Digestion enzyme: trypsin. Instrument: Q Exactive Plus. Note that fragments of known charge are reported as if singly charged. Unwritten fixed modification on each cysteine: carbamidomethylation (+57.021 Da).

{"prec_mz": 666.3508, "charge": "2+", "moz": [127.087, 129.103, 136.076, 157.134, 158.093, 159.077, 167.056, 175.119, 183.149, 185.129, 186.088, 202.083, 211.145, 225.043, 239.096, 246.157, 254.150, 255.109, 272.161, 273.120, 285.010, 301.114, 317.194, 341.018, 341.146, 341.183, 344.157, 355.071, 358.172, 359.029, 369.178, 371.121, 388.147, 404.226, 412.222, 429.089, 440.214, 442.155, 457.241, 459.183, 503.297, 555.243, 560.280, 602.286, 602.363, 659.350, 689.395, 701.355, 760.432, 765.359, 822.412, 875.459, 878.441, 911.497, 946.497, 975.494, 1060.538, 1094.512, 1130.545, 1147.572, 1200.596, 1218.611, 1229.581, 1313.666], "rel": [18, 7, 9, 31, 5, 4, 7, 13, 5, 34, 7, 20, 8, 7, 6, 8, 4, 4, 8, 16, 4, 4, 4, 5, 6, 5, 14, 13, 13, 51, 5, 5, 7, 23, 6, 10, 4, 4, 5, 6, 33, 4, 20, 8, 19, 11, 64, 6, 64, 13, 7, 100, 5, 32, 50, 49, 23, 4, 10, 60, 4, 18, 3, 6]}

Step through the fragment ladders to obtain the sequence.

Since the precursor at m/z 666.3508 has charge 2+, its neutral mass is 1330.687 Da.

y series | from C-terminus | start H2O + H+ (19.018):
y1 175.119: +156.101 = R
y2 246.157: +71.038 = A
y3 317.194: +71.037 = A
y4 404.226: +87.032 = S
y5 503.297: +99.071 = V
y6 602.363: +99.066 = V
y7 689.395: +87.032 = S
y8 760.432: +71.037 = A
y9 875.459: +115.027 = D
y10 946.497: +71.038 = A
y11 1060.538: +114.041 = N
y12 1147.572: +87.034 = S
y13 1218.611: +71.039 = A
Last y -> MH+ (whole peptide): 113.08 = L/I

b ions read from the N-terminal end; the starting point is a proton (1.007):
b2 185.129: +184.122 = a gap consistent with A + L/I
b3 272.161: +87.032 = S
b5 457.241: +185.080 = a gap consistent with A + N, or G + Q

IASNADASVVSAAR matches; calculated mass 1330.684 Da. The masses do not tell L from I, so that choice is not read from the ladders.

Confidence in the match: very strong
Interpreted peaks: 157.13 a_2 | 158.09 y_1-NH3 | 159.08 int(AS) | 175.12 y_1 | 185.13 b_2 | 186.09 int(NA) | 202.08 int(SN) | 246.16 y_2 | 254.15 b_3-H2O | 255.11 int(ASN-H2O) | 272.16 b_3 | 273.12 int(ASN) | 301.11 int(NAD) | 317.19 y_3 | 344.16 int(ASNA) | 369.18 b_4-NH3 | 388.15 int(SNAD) | 404.23 y_4 | 440.21 b_5-NH3 | 457.24 b_5 | 503.30 y_5 | 555.24 b_6-NH3 | 602.36 y_6 | 689.40 y_7 | 760.43 y_8 | 875.46 y_9 | 946.50 y_10 | 1060.54 y_11 | 1130.55 y_12-NH3 | 1147.57 y_12 | 1200.60 y_13-H2O | 1218.61 y_13